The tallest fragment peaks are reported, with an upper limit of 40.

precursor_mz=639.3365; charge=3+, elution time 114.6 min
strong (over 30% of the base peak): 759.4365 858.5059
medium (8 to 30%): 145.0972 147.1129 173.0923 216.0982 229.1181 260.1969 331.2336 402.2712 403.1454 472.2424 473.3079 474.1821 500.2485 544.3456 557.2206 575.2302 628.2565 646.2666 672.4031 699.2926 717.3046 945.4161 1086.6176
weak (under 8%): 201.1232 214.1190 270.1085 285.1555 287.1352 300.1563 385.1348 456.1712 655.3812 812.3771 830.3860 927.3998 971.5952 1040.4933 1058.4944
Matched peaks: y1 (147.11), y2 (260.20), y3 (331.23), y4 (402.27), y5 (473.31), y6 (544.35), y7 (672.40), y8 (759.44), y9 (858.51), y10 (971.60), y11 (1086.62), b2 (173.09), b4 (403.15), b5 (474.18), b6 (575.23), b7 (646.27), b8 (717.30), b9 (830.39), b10 (945.42), b11 (1058.49), y7-NH3 (655.38), b3-H2O (270.11), b4-H2O (385.13), b5-H2O (456.17), b6-H2O (557.22), b7-H2O (628.26), b8-H2O (699.29), b9-H2O (812.38), b10-H2O (927.40), b11-H2O (1040.49), a2 (145.10), LD-CO internal (201.12), AAA internal (214.12), SQ internal (216.10), LD internal (229.12), AAAA internal (285.16), SQA internal (287.14), ALD internal (300.16)
Best candidate: ATDDATAALDLVSQAAAAIK
P(correct): 99%
Close rivals: none
Modifications: none
Formula: C81H138N22O31
Bond coverage: 17 of 19
Precursor neutral mass: 1914.988 Da
Residues the ladder does not order: A1-T2

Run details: Sample source (organism): Methylocystis hydrogenophila. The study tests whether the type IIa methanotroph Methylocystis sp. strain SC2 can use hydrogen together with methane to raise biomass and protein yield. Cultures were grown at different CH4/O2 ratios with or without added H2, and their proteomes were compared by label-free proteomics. Conditions of this sample: strain: SC2; material: cells. The protease here was trypsin. The mass spectrometer used for acquisition was Q Exactive.